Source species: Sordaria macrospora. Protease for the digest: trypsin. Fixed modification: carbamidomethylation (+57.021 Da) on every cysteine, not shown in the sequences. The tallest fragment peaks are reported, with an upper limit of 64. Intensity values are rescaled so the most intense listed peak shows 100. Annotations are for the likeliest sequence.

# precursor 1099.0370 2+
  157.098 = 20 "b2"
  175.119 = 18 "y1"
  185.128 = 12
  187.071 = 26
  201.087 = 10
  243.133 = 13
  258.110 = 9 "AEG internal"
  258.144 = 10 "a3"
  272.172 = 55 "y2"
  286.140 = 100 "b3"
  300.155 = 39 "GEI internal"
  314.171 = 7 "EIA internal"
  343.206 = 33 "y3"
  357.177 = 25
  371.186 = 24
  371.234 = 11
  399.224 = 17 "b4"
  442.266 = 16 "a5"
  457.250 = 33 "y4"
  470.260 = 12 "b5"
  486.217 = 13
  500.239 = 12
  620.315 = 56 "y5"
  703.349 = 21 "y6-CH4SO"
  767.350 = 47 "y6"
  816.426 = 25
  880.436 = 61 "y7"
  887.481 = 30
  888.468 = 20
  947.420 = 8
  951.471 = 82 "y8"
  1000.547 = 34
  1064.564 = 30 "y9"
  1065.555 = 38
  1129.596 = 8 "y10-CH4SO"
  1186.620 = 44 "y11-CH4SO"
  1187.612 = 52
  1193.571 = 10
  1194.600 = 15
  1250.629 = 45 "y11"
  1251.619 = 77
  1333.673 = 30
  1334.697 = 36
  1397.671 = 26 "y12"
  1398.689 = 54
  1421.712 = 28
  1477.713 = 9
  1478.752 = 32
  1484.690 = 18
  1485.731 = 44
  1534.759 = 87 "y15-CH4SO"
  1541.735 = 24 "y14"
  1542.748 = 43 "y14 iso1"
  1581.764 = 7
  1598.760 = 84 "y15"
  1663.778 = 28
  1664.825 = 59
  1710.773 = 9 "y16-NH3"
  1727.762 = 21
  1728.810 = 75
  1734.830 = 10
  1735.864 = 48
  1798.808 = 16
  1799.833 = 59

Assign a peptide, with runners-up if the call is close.
VGEIAEGGSFGELALM(ox)YNAPR [secure, 99%]